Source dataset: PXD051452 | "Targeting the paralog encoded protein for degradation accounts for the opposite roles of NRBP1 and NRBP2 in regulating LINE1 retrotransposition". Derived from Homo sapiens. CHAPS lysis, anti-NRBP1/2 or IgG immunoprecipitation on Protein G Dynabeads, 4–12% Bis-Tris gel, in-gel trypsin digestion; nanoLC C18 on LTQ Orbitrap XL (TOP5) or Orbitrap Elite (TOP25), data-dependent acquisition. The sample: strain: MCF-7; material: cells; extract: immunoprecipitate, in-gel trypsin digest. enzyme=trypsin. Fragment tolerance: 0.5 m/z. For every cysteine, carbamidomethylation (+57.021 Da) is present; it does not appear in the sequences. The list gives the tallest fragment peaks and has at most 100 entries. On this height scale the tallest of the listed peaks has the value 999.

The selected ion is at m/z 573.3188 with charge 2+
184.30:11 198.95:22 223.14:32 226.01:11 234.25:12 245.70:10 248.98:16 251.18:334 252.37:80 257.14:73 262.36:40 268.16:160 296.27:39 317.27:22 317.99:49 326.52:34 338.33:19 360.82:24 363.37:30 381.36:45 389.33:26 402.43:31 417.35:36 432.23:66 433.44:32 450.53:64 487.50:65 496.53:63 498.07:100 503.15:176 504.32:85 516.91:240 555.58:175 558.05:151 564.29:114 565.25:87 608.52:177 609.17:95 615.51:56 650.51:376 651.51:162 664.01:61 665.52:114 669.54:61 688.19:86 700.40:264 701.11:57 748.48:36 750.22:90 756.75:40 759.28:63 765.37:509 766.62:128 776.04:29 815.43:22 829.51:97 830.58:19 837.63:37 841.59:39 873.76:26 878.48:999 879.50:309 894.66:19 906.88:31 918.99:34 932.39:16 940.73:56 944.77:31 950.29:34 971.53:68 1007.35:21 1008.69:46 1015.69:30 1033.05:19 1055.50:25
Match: [Delta:H(2)C(2)]-LKIDFGEAAR
P(correct): 0.40
Observed mass: 1144.623 Da
Annotation:
317.27	y3
503.15	y5
650.51	y6
765.37	y7
878.48	y8
268.16	b2
381.36	b3
700.40	b6
829.51	b7
971.53	b9
251.18	b2-NH3
363.37	b3-H2O
564.29	parent-H2O++
651.51	y6 13C
830.58	b7 13C
879.50	y8 13C